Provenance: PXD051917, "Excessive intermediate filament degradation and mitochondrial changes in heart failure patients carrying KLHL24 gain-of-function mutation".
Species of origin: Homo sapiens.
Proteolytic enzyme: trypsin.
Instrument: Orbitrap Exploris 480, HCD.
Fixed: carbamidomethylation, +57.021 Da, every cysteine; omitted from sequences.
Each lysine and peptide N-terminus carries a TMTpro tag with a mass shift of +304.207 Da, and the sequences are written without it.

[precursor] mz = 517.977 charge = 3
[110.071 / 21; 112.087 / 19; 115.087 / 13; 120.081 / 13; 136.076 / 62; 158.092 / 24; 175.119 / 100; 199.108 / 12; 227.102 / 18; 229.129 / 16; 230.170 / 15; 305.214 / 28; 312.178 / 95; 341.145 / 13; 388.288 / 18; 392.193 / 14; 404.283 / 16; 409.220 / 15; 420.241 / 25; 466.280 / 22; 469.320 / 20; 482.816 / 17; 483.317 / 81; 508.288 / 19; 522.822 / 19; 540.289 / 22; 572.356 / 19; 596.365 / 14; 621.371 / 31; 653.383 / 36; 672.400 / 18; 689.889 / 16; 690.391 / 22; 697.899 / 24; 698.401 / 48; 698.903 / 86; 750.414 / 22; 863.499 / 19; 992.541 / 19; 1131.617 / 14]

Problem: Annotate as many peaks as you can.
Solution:
y1 175.119
y3 409.220
y4 508.288
y5 621.371
y6 750.414
y7 863.499
y8 992.541
b1 404.283
b5++ 466.280
b6++ 522.822
b7++ 572.356
y1-NH3 158.092
y2-NH3 229.129
y3-NH3 392.193
y9-NH3 1131.617
b3-NH3 672.400
immonium R-NH3 112.087
immonium Y 136.076
whole tag 305.214

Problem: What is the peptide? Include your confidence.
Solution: VRELELVYAR
Conf.: firm, 99%

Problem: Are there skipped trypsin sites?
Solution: The number of missed sites is 1: after R2.

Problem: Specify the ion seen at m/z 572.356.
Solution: The ion at m/z 572.356 is b7++, corresponding to the first 7 residues (VRELELV), charge 2+.

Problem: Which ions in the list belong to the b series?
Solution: b1, b5, b6 and b7.